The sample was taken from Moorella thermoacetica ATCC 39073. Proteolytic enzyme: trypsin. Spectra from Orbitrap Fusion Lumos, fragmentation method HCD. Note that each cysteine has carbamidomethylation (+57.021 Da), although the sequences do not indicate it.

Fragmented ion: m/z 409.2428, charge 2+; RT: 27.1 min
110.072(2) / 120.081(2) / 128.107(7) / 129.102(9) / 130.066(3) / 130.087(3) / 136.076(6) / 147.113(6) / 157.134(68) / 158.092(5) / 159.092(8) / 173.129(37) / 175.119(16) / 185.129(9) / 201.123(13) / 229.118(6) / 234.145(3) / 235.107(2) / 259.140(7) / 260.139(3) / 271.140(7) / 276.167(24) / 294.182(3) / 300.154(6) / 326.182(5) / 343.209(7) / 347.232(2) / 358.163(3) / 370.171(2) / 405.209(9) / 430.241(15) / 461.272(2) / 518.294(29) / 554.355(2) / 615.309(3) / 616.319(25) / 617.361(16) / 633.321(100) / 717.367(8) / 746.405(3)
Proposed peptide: SIGVNLSK
Reliability: 95%
Other candidates: none
Modifications: none | Theoretical neutral mass: 816.4705 Da | Precursor mass error: +0.6 ppm | Matched intensity: 19% | Bond coverage: 5 of 7 | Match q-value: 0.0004 | Residues the ladder does not order: S1-I2, G3-V4
Marked peaks: y1-H2O at 129.102, y1-NH3 at 130.087, y1 at 147.113, a2 at 173.129, b2 at 201.123, y2 at 234.145, y3 at 347.232, y4 at 461.272, y6 at 617.361